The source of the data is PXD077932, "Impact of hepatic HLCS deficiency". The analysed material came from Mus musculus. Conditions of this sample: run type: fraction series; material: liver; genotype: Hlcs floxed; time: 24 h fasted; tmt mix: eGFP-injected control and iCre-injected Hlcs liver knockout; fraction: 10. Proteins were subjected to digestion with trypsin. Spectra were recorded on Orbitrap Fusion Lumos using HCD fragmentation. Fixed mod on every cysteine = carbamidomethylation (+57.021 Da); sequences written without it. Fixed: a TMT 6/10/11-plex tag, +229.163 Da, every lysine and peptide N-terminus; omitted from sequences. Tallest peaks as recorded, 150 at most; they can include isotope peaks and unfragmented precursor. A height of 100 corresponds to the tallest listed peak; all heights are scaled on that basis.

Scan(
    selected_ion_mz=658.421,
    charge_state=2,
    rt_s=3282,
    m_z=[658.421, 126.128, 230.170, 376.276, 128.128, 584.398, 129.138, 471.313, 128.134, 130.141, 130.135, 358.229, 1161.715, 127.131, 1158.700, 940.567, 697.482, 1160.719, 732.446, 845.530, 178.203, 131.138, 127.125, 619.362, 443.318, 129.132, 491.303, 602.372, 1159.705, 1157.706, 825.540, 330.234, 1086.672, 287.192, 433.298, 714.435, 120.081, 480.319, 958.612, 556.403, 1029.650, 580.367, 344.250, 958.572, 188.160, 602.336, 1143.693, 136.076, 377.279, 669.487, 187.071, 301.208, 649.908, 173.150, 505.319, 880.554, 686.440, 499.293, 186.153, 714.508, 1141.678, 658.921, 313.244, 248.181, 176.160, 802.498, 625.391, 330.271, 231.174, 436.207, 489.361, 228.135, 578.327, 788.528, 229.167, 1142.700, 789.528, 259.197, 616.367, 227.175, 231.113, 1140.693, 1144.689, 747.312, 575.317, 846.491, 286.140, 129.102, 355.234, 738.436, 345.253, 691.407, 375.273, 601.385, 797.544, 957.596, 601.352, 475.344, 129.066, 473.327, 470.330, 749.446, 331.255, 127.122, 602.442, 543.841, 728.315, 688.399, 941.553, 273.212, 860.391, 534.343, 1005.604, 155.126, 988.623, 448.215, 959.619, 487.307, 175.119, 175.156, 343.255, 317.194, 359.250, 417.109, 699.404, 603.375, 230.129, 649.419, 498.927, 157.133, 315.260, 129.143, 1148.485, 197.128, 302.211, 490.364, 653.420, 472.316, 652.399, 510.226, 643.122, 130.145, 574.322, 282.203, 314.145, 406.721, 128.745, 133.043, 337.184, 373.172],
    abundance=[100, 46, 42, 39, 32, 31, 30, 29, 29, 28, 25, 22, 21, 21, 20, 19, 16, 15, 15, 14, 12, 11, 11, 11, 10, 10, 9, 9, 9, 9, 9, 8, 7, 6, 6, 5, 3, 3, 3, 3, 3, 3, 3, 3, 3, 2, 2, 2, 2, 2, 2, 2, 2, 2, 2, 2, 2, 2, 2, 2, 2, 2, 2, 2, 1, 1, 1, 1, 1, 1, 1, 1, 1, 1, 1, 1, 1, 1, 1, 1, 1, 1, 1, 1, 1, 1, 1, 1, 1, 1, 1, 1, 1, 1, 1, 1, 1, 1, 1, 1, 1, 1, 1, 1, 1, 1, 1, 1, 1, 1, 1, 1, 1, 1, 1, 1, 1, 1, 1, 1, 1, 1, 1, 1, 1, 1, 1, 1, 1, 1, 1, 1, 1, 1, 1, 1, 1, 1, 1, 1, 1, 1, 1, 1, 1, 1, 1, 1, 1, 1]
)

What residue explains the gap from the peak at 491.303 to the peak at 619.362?
With a residue mass of 128.059, glutamine (Q) matches the gap of 128.059.

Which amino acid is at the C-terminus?
Lysine, symbol K.

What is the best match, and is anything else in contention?
GAILLQDK
Reliability: near certain

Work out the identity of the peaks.
- 126.128: tag reporter
- 127.122: tag reporter
- 127.125: tag reporter
- 127.131: tag reporter
- 128.128: tag reporter
- 128.134: tag reporter
- 129.132: tag reporter
- 129.138: tag reporter
- 129.143: tag reporter
- 130.135: tag reporter
- 130.141: tag reporter
- 130.145: tag reporter
- 131.138: tag reporter
- 227.175: int IL
- 230.170: tag ion
- 231.174: tag ion iso1
- 259.197: a1
- 287.192: b1
- 330.234: a2
- 355.234: int LLQ
- 358.229: b2
- 359.250: y1-17
- 376.276: y1
- 377.279: y1 iso1
- 443.318: a3
- 471.313: b3
- 472.316: b3 iso1
- 491.303: y2
- 556.403: a4
- 584.398: b4
- 601.352: y3-18
- 602.336: y3-17
- 619.362: y3
- 649.419: precursor-18(2+)
- 649.908: precursor-17(2+)
- 658.421: precursor(2+)
- 658.921: precursor(2+) iso1
- 669.487: a5
- 697.482: b5
- 714.435: y4-18
- 732.446: y4
- 797.544: a6
- 825.540: b6
- 845.530: y5
- 940.567: b7
- 958.612: y6
- 959.619: y6 iso1
- 1029.650: y7

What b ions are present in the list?
b1, b2, b3, b4, b5, b6 and b7.

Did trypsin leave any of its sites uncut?
Missed sites: 0.